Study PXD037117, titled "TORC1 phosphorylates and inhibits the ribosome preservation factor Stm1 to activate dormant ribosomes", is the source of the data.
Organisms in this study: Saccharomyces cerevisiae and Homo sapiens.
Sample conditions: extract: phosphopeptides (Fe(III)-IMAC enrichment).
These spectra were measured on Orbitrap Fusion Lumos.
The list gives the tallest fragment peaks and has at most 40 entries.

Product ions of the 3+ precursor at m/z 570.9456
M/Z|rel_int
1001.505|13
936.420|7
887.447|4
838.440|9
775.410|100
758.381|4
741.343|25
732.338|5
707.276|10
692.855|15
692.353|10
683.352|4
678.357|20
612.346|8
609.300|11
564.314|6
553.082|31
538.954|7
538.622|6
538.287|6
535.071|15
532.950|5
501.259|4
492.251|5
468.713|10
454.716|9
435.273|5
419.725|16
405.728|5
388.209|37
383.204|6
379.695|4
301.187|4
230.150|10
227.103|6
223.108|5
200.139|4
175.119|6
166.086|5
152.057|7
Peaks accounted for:
175.119: y1
435.273: y3
564.314: y4
678.357: y5
775.410: y6
388.209: y6(2+)
1001.505: y8
501.259: y8(2+)
741.343: y12(2+)
230.150: b2
301.187: b3
936.420: b8
468.713: b8(2+)
758.381: y6-17
379.695: y6-17(2+)
492.251: y8-18(2+)
692.353: y12-98(2+)
732.338: y12-18(2+)
612.346: b6-98
838.440: b8-98
419.725: b8-98(2+)
538.287: p-98(3+)
200.139: internal-KA
227.103: internal-PE
538.622: p-98(3+) isotope
538.954: p-98(3+) 2nd isotope
692.855: y12-98(2+) isotope
Ranked matches:
1) TKAKNS[+79.9663]PEPNEFLR (99%)
Mods: phosphorylation on S6
Chemical formula: C71H116N21O26P
Matched intensity: 75%
Backbone bonds with an ion: 8 of 13